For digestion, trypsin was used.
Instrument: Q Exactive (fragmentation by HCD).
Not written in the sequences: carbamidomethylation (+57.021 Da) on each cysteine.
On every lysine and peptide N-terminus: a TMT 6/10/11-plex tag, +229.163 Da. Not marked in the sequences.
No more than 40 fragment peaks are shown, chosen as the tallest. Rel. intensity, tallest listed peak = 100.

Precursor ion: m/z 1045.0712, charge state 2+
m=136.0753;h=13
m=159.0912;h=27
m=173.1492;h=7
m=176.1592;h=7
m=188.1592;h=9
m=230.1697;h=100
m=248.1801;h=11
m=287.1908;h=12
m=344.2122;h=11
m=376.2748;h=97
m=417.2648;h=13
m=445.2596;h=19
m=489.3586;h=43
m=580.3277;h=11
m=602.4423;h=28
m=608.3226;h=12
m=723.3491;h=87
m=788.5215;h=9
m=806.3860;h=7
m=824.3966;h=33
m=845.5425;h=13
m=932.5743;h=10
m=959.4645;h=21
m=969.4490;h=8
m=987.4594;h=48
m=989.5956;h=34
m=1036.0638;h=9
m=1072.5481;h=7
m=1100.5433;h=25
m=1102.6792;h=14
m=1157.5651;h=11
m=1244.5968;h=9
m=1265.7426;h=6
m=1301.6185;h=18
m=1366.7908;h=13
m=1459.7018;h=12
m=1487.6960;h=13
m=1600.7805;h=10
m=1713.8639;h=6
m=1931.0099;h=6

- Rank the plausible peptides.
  {"GGTYDTYIGSGWLIK": "99%"}

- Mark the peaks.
  376.2748: y1+
489.3586: y2+
602.4423: y3+
788.5215: y4+
845.5425: y5+
932.5743: y6+
989.5956: y7+
1102.6792: y8+
1265.7426: y9+
1366.7908: y10+
287.1908: b1+
344.2122: b2+
445.2596: b3+
608.3226: b4+
723.3491: b5+
824.3966: b6+
987.4594: b7+
1100.5433: b8+
1157.5651: b9+
1244.5968: b10+
1301.6185: b11+
1487.6960: b12+
1600.7805: b13+
1713.8639: b14+
806.3860: b6-H2O+
969.4490: b7-H2O+
417.2648: a3+
580.3277: a4+
959.4645: a7+
1072.5481: a8+
1459.7018: a12+
1036.0638: parent-H2O++
136.0753: imm Y
159.0912: imm W
230.1697: tag ion

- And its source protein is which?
  Peptidyl-prolyl cis-trans isomerase FKBP10 (Fkbp10, Q61576), residues 197 to 211.